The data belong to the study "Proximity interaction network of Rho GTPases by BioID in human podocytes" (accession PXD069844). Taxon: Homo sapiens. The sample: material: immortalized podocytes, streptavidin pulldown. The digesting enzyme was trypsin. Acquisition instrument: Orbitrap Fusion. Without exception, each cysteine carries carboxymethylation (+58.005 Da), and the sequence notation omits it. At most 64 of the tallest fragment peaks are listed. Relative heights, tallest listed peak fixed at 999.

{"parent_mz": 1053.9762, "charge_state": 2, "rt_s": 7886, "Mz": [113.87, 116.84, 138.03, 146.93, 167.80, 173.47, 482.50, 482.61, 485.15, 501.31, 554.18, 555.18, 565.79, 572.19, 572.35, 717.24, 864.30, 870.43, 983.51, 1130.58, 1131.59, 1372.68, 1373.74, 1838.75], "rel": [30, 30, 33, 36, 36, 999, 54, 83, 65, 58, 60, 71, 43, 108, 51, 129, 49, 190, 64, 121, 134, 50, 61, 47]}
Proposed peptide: [Gln->pyro-Glu]-QEEDSYEIFICHANVIR (confidence 0.99)
Elemental formula: C92H135N23O32S; Calculated mass: 2105.9364 Da; Protein's organism: Homo sapiens; Precursor neutral mass: 2105.938 Da
Explained peaks:
m/z 870.43: y7
m/z 1131.59: y9 isotope
m/z 717.24: b6-H2O
m/z 1130.58: y9
m/z 572.19: b5
m/z 485.15: b4
m/z 983.51: y8
m/z 554.18: b5-H2O
m/z 501.31: y4
m/z 572.35: y5
m/z 864.30: b7
m/z 565.79: y9 2+